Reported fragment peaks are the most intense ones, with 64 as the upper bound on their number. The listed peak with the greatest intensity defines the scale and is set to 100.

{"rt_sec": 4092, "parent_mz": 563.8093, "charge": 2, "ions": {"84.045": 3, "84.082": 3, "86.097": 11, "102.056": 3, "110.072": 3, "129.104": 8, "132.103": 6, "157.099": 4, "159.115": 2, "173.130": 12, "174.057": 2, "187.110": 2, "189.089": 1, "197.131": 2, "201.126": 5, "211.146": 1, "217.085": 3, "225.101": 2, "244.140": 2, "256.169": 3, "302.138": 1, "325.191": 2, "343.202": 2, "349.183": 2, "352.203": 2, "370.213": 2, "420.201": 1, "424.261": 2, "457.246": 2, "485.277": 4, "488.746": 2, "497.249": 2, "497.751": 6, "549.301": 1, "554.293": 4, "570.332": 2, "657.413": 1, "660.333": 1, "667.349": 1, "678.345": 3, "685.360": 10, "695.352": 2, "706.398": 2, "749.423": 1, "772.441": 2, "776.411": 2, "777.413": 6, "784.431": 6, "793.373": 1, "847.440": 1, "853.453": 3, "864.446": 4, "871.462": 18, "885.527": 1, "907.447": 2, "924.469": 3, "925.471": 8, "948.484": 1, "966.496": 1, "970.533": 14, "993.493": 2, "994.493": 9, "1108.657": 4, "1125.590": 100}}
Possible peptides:
- GVVSVDISHTL: confident, 99%
Elemental formula: C49H83N13O17
Monoisotopic mass: 1125.6030 Da
Intensity explained: 31%
Cleavages seen: 8 of 10
From protein: Superkiller complex protein 8 (SKIC8, Q9GZS3)
Location: 66-76
Measured neutral mass: 1125.604 Da
Residues whose order the peaks leave open: G1-V2, H9-T10
Peak annotations: imm. L/I 86.097, imm. H 110.072, a2 129.104, y1 132.103, b2 157.099, b3 256.169, internal SVD 302.138, b4-H2O 325.191, b4 343.202, y3-H2O 352.203, y3 370.213, b5-H2O 424.261, y4 457.246, y5 570.332, y6-H2O 667.349, y6 685.360, y7 784.431, y8-H2O 853.453, y8 871.462, y9 970.533

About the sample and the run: The origin of the sample is Homo sapiens. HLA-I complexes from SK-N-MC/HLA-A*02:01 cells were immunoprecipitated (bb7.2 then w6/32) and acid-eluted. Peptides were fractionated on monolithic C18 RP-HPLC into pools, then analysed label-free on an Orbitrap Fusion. The sample: run type: fraction series; strain: SK-N-MC expressing HLA-A*02:01; material: cells; health: Ewing sarcoma; treatment: untreated; extract: HLA class I peptides (bb7.2 immunoprecipitation); fraction: 2. Take into account that no protease digestion was applied to these peptides. Run on Orbitrap Fusion.